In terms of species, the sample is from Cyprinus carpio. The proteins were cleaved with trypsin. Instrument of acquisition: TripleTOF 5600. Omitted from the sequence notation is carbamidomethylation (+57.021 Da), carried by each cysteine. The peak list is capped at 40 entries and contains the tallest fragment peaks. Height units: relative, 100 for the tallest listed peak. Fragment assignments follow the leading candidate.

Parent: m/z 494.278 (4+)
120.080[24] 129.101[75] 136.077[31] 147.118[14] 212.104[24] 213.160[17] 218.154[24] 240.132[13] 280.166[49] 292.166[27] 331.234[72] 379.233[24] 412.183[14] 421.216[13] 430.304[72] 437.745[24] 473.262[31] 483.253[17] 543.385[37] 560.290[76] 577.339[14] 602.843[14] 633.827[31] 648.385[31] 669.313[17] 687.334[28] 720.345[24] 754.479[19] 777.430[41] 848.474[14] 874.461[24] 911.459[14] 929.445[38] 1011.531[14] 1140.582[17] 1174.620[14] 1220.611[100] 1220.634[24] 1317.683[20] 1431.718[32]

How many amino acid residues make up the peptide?
A total of 18 residues.

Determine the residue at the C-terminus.
K = lysine.

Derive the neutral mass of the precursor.
1973.083 Da, from (m/z − 1.00728) × 4.

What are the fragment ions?
y1-H2O: 129.101
imm. Y: 136.077
y2: 218.154
b2: 292.166
y3: 331.234
b3: 421.216
y4: 430.304
y5: 543.385
b6: 720.345
y7: 754.479
b11: 1220.611
b12: 1317.683
b13: 1431.718

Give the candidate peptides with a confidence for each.
YKELGEKLSGDPNIVIAK - 99%

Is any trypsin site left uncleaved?
The enzyme failed to cut after K2 and K7, giving a count of 2.

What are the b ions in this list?
b2, b3, b6, b11, b12 and b13.

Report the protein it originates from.
Protein disulfide-isomerase (LOC109066466, A0A8C1PP95), residues 414 to 431 (not unique: other genes encoding it, 8).

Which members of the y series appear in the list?
y2, y3, y4, y5 and y7.